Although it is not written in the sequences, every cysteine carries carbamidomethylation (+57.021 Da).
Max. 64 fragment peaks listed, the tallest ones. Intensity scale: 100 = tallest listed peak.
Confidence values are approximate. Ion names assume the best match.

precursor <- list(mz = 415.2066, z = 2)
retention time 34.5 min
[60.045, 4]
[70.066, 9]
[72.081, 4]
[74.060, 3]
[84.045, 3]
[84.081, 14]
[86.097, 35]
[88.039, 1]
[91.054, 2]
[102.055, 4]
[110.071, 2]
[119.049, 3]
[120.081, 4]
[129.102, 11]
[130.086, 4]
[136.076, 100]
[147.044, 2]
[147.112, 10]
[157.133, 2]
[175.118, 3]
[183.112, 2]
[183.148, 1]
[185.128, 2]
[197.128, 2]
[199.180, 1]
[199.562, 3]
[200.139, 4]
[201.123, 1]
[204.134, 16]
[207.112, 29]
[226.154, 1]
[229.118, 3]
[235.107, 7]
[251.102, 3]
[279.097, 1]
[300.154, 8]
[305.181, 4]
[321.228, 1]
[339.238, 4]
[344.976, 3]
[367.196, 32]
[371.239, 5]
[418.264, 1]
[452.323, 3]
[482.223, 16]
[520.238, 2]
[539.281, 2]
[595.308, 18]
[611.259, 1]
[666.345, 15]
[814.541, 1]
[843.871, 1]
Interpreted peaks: {"y1": 147.112, "y2": 204.134, "y3": 367.196, "y4": 482.223, "y5": 595.308, "y6": 666.345, "b2": 235.107, "y1-H2O": 129.102, "y1-NH3": 130.086, "a2": 207.112, "internal-AL-CO": 157.133, "internal-AL": 185.128, "internal-LD-CO": 201.123, "internal-LD": 229.118, "internal-DY-CO": 251.102, "internal-DY": 279.097, "internal-ALD": 300.154, "immonium K-NH3": 84.081, "immonium L/I": 86.097, "immonium D": 88.039, "immonium Y": 136.076}
Peptide call: YALDYGK, 99%
Chemical formula: C39H56N8O12
Calculated monoisotopic mass: 828.4018 Da
Mass error: -3.8 ppm
Share of listed intensity explained: 80%
Bonds covered: 6 of 6
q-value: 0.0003
Protein: Pyruvate kinase (A0A3Q0KH21)
Location: 504-510
Organism: Schistosoma mansoni

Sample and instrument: Source species: Schistosoma mansoni. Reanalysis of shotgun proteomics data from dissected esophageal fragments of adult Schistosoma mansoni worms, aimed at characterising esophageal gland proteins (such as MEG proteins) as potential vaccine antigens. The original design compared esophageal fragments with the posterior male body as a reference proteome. Conditions of this sample: material: esophageal fragment of adult worm; time: adult, 45 days after mouse infection. Digested with trypsin. The instrument was Q Exactive HF.